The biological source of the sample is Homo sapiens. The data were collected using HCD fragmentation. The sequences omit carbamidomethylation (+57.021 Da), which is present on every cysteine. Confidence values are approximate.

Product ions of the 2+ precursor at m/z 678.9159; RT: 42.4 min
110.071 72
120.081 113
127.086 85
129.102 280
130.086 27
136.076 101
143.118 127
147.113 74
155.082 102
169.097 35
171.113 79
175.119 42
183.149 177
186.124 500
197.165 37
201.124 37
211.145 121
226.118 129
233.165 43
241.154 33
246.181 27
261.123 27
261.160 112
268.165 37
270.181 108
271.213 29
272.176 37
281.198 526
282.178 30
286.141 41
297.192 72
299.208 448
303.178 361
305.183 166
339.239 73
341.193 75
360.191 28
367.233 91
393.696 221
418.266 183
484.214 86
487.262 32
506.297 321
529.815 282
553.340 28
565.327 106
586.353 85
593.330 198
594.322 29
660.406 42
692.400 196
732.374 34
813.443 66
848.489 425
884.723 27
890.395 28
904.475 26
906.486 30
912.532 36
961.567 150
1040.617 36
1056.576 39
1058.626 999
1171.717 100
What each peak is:
y1	147.113
y2	246.181
y4	506.297
y5	593.330
y6	692.400
y8	848.489
y9	961.567
y10	1058.626
y10(2+)	529.815
y11	1171.717
y11(2+)	586.353
b2	186.124
b3	299.208
y1-H2O	129.102
y1-NH3	130.086
y10-H2O	1040.617
b2-NH3	169.097
b3-H2O	281.198
b3-NH3	282.178
a3	271.213
int. LG-CO	143.118
int. LG	171.113
int. LP-CO	183.149
int. LP	211.145
int. PY	261.123
int. PLG	268.165
int. LGV	270.181
int. KLP	339.239
int. PYV	360.191
int. PLGV	367.233
immonium Y	136.076
Possible peptides:
#1 GKLPLGVVSPYVK	99%
Chemical formula: C65H109N15O16; Precursor mass error: -0.3 ppm; Cleavages seen: 9 of 12; Protein match: Stabilizer of axonemal microtubules 4 (SAXO4, Q7Z5V6); Protein positions: 3-15; Measured neutral mass: 1355.817 Da